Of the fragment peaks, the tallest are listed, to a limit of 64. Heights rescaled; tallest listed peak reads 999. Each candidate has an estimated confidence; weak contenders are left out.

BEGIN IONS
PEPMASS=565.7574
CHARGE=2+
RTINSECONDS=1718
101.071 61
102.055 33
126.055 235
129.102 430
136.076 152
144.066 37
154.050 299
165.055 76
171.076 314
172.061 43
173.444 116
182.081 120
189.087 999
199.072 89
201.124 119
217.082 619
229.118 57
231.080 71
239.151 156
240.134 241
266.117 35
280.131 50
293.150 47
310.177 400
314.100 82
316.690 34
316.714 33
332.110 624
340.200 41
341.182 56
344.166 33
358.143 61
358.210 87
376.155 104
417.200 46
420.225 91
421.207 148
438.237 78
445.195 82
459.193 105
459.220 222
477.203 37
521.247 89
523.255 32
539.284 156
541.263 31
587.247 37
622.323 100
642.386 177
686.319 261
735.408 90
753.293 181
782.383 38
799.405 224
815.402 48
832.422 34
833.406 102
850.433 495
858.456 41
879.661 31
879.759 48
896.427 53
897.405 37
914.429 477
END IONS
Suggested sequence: SEDLM[Oxidation]TQKY (0.99)
Intensity explained: 63%; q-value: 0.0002; Protein match: T-complex protein 11-like protein 1 (TCP11L1, Q9NUJ3); Observed mass: 1129.500 Da; Stretches of unproven order: S1-E2
Identified fragments: 101.071 [Q immonium]; 102.055 [E immonium]; 136.076 [Y immonium]; 182.081 [y1]; 189.087 [a2]; 199.072 [b2-18]; 201.124 [int. DL-28]; 217.082 [b2]; 229.118 [int. DL]; 293.150 [y2-17]; 310.177 [y2]; 314.100 [b3-18]; 332.110 [b3]; 340.200 [int. TQK-18]; 358.210 [int. TQK]; 376.155 [int. DLM[Oxidation]]; 417.200 [a4]; 420.225 [y3-18]; 421.207 [y3-17]; 438.237 [y3]; 445.195 [b4]; 477.203 [int. DLM[Oxidation]T]; 539.284 [y4]; 622.323 [y5-64]; 686.319 [y5]; 735.408 [y6-64]; 782.383 [y6-17]; 799.405 [y6]; 850.433 [y7-64]; 896.427 [y7-18]; 897.405 [y7-17]; 914.429 [y7]

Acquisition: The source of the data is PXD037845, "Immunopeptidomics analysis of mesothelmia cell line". Origin (species): Homo sapiens. The samples were not digested with a protease. Measurements were performed with Orbitrap Fusion as the instrument.